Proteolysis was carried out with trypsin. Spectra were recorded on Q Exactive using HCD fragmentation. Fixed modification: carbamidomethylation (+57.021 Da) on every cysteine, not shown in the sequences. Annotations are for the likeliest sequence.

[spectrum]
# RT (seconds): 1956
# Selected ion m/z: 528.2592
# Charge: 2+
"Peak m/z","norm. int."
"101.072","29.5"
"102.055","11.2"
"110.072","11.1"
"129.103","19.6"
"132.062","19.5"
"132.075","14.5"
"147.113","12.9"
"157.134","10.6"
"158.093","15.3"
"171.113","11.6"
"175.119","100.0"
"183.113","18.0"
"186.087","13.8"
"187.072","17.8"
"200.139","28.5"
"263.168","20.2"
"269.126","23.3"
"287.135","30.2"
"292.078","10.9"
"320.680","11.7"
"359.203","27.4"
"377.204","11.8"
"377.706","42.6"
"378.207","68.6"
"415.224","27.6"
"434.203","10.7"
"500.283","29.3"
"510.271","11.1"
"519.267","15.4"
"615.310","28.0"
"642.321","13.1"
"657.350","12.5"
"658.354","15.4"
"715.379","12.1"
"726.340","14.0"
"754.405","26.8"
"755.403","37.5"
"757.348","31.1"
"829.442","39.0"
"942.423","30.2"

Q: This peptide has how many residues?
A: A total of 10 residues.

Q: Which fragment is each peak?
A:
175.119	y1
757.348	y7
942.423	y9
101.072	Q immonium
359.203	y3
158.093	y1-NH3
642.321	y6
171.113	b2
510.271	y5-NH3
434.203	y8-H2O 2+

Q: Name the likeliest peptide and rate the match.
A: LGQDDPAPSR, 0.99

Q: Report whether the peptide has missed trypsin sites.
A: No site was missed.